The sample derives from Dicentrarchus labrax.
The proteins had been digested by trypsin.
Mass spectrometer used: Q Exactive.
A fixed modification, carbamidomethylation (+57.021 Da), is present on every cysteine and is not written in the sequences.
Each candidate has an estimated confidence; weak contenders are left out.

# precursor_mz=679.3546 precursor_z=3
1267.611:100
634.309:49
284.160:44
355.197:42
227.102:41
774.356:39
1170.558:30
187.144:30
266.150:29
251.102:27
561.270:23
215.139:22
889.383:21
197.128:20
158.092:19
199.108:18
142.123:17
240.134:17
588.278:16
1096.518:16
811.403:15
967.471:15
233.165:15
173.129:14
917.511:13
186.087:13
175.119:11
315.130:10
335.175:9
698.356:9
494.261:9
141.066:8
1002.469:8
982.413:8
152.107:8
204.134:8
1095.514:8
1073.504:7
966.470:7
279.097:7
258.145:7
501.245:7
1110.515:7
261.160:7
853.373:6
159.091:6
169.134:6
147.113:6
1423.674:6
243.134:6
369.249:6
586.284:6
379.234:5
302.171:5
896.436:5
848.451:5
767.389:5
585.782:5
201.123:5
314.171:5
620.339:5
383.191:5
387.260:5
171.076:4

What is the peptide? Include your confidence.
LTSLPEKPPAIDWSYYR
Probability correct: 99%

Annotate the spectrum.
{"158.092": "y1-NH3", "159.091": "Imm-W", "173.129": "internal-SL-CO", "175.119": "y1", "187.144": "a2", "197.128": "b2-H2O", "199.108": "internal-PE-CO", "201.123": "internal-SL", "215.139": "b2", "227.102": "internal-PE", "240.134": "internal-EK-H2O", "251.102": "internal-SY", "258.145": "internal-EK", "266.150": "internal-PPA", "284.160": "b3-H2O", "302.171": "b3", "355.197": "internal-PEK", "379.234": "internal-PPAI", "494.261": "internal-PPAID", "501.245": "y3", "585.782": "y9(2+)", "586.284": "y9(2+) isotope", "588.278": "y4", "620.339": "internal-PEKPPA", "634.309": "y10(2+)", "698.356": "y11(2+)", "774.356": "y5", "811.403": "y13(2+)", "889.383": "y6", "1002.469": "y7", "1073.504": "y8", "1170.558": "y9", "1267.611": "y10"}

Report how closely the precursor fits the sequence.
Expected m/z 679.3544; deviation +0.2 ppm.